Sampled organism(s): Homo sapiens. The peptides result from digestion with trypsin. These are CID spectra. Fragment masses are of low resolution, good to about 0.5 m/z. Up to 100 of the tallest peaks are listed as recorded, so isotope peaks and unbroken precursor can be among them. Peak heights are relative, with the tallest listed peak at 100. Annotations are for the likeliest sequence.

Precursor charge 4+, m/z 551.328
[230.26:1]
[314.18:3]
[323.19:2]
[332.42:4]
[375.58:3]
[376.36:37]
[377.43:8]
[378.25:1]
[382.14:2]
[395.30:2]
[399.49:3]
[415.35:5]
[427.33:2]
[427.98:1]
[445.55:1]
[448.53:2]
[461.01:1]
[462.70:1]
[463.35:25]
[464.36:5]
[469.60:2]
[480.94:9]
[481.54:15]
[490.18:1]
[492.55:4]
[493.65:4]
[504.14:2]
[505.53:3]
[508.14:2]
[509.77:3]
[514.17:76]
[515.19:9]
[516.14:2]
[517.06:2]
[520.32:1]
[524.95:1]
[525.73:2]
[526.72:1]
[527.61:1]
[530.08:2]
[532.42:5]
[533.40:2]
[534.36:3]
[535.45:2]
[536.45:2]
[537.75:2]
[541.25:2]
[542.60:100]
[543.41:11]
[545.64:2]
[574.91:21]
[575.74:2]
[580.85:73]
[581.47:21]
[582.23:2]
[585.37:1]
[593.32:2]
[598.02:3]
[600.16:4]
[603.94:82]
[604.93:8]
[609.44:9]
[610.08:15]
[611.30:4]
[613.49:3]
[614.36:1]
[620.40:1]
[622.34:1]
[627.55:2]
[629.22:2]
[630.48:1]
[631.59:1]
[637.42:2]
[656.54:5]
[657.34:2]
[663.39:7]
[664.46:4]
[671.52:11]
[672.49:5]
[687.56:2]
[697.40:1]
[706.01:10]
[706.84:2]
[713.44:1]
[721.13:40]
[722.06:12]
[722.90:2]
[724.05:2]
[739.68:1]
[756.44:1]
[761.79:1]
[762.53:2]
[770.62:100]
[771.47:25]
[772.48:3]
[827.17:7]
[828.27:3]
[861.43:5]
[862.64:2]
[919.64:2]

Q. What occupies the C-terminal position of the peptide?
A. K, that is, lysine.

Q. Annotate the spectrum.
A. 376.36 (y1 +K[+229.1629]), 463.35 (y2 +S), 663.39 (y4 +IS), 480.94 (y7²⁺ +VVV), 609.44 (y10²⁺ +LSG), 671.52 (b11²⁺), 721.13 (b12²⁺ +V), 770.62 (b13²⁺ +V), 827.17 (b14²⁺ +I), 532.42 (y3-H2O), 377.43 (y1 13C), 664.46 (y4 13C)

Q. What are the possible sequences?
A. [+229.1629]-VYHAGEVLSGVVVISSK[+229.1629] (99%)

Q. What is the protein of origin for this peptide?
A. Vacuolar protein sorting-associated protein 26C (VPS26C, O14972), residues 15 to 31.

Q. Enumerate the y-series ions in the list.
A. y1, y2, y4, y7 and y10.

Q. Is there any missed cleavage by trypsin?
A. Missed cleavages: none.

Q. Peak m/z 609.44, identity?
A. What appears at m/z 609.44 is y10²⁺, namely the last 10 residues (LSGVVVISSK), charge 2+.